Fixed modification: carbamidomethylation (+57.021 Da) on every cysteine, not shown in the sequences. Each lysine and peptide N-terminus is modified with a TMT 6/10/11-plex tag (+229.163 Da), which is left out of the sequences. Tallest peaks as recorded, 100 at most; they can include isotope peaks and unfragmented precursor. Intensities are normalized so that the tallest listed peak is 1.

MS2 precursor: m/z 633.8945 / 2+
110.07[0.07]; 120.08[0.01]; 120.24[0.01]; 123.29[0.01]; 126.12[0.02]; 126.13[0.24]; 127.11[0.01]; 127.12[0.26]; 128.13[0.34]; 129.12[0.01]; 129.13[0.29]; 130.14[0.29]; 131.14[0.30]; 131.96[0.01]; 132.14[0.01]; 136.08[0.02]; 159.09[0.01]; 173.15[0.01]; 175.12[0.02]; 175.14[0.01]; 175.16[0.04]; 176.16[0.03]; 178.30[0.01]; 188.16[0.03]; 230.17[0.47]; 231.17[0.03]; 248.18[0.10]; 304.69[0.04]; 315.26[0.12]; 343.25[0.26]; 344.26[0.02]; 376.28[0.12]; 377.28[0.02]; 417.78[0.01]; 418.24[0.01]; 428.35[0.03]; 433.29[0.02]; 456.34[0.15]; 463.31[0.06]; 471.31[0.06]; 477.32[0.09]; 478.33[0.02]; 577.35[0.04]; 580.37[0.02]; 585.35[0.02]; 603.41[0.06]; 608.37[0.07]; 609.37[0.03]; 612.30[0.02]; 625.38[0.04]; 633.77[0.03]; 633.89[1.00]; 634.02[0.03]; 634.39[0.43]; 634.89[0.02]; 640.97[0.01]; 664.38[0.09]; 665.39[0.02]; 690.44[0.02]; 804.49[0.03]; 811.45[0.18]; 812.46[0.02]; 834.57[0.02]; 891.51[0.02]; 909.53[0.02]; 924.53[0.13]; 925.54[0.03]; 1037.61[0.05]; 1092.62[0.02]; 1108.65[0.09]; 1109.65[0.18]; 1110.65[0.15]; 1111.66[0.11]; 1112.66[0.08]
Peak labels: 120.08 -> imm F | 126.12 -> reporter ion | 126.13 -> reporter ion | 127.12 -> reporter ion | 128.13 -> reporter ion | 129.13 -> reporter ion | 130.14 -> reporter ion | 131.14 -> reporter ion | 132.14 -> reporter ion M+1 | 230.17 -> tag ion | 231.17 -> tag ion M+1 | 315.26 -> a1 | 343.25 -> b1 | 344.26 -> b1 M+1 | 376.28 -> y1 | 377.28 -> y1 M+1 | 428.35 -> a2 | 456.34 -> b2 | 463.31 -> y2 | 577.35 -> y3 | 603.41 -> b3 | 625.38 -> p-NH3²⁺ | 633.89 -> p²⁺ | 634.39 -> p²⁺ M+1 | 664.38 -> y4 | 665.39 -> y4 M+1 | 690.44 -> b4 | 804.49 -> b5 | 811.45 -> y5 | 812.46 -> y5 M+1 | 891.51 -> b6 | 924.53 -> y6 | 925.54 -> y6 M+1
Best match: LIFSNSK
Probability: 99%
PTMs: only the fixed ones
Calculated monoisotopic mass: 1265.7749 Da
Precursor mass error: -0.4 ppm
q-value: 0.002

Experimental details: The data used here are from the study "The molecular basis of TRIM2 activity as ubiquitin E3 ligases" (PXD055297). The study covers Homo sapiens and Mus musculus. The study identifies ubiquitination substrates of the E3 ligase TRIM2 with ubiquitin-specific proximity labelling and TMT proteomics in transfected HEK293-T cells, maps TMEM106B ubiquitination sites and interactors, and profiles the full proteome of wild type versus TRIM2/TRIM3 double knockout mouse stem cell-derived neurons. Conditions of this sample: method: TMT isobaric labelling, high pH reversed-phase fractionation, nanoLC-MS/MS DDA; fraction: fraction 7. The digesting enzyme was trypsin. Precursor fragmentation: HCD.